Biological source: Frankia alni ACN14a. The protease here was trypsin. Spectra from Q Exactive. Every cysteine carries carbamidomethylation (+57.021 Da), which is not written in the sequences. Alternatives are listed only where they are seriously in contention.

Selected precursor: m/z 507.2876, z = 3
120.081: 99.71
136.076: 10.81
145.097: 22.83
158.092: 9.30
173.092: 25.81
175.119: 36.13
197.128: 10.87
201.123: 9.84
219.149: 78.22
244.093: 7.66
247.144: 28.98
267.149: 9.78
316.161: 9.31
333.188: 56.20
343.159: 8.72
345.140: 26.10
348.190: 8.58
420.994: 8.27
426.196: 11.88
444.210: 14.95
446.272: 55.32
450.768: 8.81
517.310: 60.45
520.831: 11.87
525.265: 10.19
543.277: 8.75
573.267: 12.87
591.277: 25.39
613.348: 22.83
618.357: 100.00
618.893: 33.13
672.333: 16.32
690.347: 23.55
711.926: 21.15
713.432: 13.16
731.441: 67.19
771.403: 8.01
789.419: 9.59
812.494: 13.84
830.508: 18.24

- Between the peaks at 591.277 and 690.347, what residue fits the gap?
  Gap of 99.070 observed, consistent with residue mass 99.068 for valine (V).

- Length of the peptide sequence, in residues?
  Residues: 15.

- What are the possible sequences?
  FVTAGDVVLTALGTR [confident, 99%]

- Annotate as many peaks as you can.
  120.081: imm. F
145.097: int. TA-CO
158.092: y(1)-NH3
173.092: int. TA
175.119: y(1)
201.123: int. VT
219.149: a(2)
244.093: int. AGD
247.144: b(2)
316.161: y(3)-NH3
333.188: y(3)
343.159: int. AGDV
345.140: int. TAGD
348.190: b(3)
446.272: y(4)
517.310: y(5)
573.267: b(6)-H2O
591.277: b(6)
618.357: y(6)
672.333: b(7)-H2O
690.347: b(7)
713.432: y(7)-H2O
731.441: y(7)
771.403: b(8)-H2O
789.419: b(8)
812.494: y(8)-H2O
830.508: y(8)

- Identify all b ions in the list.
  b2, b3, b6, b7 and b8.

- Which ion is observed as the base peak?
  Ion y(6) is the peak at m/z 618.357: the last 6 residues (TALGTR), charge 1+.